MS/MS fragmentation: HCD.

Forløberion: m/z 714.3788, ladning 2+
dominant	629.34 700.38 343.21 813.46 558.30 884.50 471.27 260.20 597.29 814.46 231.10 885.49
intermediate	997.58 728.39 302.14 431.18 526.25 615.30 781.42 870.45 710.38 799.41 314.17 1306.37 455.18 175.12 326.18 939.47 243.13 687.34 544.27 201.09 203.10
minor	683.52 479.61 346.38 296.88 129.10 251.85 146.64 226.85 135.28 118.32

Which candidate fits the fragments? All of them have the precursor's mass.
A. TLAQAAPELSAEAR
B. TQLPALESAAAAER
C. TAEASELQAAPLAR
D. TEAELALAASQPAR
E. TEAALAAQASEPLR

Answer: D (TEAELALAASQPAR).

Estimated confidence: near certain, 99%
Matched peaks: [(629.34, "y6"), (700.38, "y7"), (343.21, "y3"), (813.46, "y8"), (558.30, "y5"), (884.50, "y9"), (471.27, "y4"), (597.29, "b6-H2O"), (231.10, "b2"), (997.58, "y10"), (728.39, "b7"), (302.14, "b3"), (431.18, "b4"), (526.25, "b5-H2O"), (615.30, "b6"), (781.42, "b8-H2O"), (870.45, "b9"), (710.38, "b7-H2O"), (799.41, "b8"), (314.17, "int. AEL"), (175.12, "y1"), (326.18, "y3-NH3"), (939.47, "b10-H2O"), (243.13, "int. EL"), (544.27, "b5"), (201.09, "int. EA"), (203.10, "a2")]